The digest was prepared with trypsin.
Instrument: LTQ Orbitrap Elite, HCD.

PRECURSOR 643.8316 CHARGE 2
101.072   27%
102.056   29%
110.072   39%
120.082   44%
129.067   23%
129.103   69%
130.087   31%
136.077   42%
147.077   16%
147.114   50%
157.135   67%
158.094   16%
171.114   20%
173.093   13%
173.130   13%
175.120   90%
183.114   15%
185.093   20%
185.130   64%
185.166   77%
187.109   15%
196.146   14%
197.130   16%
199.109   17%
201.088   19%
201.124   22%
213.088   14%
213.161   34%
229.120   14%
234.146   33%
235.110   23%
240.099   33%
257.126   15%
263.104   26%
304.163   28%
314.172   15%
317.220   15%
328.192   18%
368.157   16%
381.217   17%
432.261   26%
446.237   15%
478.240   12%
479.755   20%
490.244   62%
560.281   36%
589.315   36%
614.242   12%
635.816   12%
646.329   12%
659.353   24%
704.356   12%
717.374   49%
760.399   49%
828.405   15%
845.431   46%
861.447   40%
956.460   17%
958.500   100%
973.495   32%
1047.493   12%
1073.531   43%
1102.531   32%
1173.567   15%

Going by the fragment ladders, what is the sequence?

A neutral mass of 1285.649 Da follows from the precursor at m/z 643.8316 with charge 2+.

y series from the C-terminal end, starting value H2O + H+ (19.018):
y1 175.120: +156.102 = R
y2 304.163: +129.043 = E
y3 490.244: +186.081 = W
y4 589.315: +99.071 = V
y5 717.374: +128.059 = Q
y6 845.431: +128.057 = Q
y7 973.495: +128.064 = Q
y8 1102.531: +129.036 = E
y9 1173.567: +71.036 = A
Beyond the last y ion, up to the whole peptide (MH+): 113.09 = L/I

Start at 1.007 (a proton) and follow the b series from the N-terminus:
b2 185.130: +184.123 = tentatively A + L/I, order unknown
b3 314.172: +129.042 = E

It matches LAEQQQVWER, which is 1285.641 Da by calculation. The masses do not tell L from I, so that choice is not read from the ladders.

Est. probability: 99%
Peak assignments: 101.072 -> Q immonium | 102.056 -> E immonium | 157.135 -> a2 | 158.094 -> y1-NH3 | 175.120 -> y1 | 185.130 -> b2 | 304.163 -> y2 | 314.172 -> b3 | 478.240 -> y7-H2O++ | 490.244 -> y3 | 589.315 -> y4 | 717.374 -> y5 | 828.405 -> y6-NH3 | 845.431 -> y6 | 956.460 -> y7-NH3 | 973.495 -> y7 | 1102.531 -> y8 | 1173.567 -> y9
Probably mixed in: VLDPTTVNAAER/2 at m/z 643.34, with 213.161 -> b2 | 328.192 -> b3 | 446.237 -> y4 | 560.281 -> y5 | 659.353 -> y6 | 760.399 -> y7 | 861.447 -> y8 | 958.500 -> y9 | 1073.531 -> y10